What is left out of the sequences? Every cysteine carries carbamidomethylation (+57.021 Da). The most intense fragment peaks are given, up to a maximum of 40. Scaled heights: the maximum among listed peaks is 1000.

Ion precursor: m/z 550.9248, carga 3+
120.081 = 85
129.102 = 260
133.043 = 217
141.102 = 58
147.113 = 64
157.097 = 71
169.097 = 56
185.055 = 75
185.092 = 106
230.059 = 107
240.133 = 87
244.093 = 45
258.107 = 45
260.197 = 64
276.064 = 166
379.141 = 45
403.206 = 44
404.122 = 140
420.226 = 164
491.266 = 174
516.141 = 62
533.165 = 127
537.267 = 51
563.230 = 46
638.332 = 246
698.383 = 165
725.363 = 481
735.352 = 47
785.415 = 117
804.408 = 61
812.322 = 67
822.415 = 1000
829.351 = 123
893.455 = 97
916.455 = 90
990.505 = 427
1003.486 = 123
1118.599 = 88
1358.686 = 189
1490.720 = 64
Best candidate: CDQEKPAPSFACLK
Posterior probability: 0.99
Share of listed intensity explained: 84%; Bond coverage: 13 of 13; Observed mass: 1649.753 Da
Peak assignments: 120.08 (imm(F)), 129.10 (y1-18), 133.04 (a1), 141.10 (int(PA-28)), 147.11 (y1), 157.10 (int(PS-28)), 169.10 (int(PA)), 185.09 (int(PS)), 244.09 (int(DQ)), 258.11 (int(QE)), 260.20 (y2), 276.06 (b2), 379.14 (int(FAC)), 404.12 (b3), 420.23 (y3), 491.27 (y4), 516.14 (b4-17), 533.17 (b4), 563.23 (int(PSFAC)), 638.33 (y5), 725.36 (y6), 804.41 (y7-18), 812.32 (b7-17), 822.42 (y7), 829.35 (b7), 893.46 (y8), 990.51 (y9), 1118.60 (y10), 1358.69 (y12-17), 1490.72 (y13)

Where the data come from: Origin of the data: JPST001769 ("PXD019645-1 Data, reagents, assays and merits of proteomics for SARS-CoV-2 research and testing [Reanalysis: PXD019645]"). The protein sample was treated with trypsin for digestion. Instrument of acquisition: Orbitrap Fusion Lumos.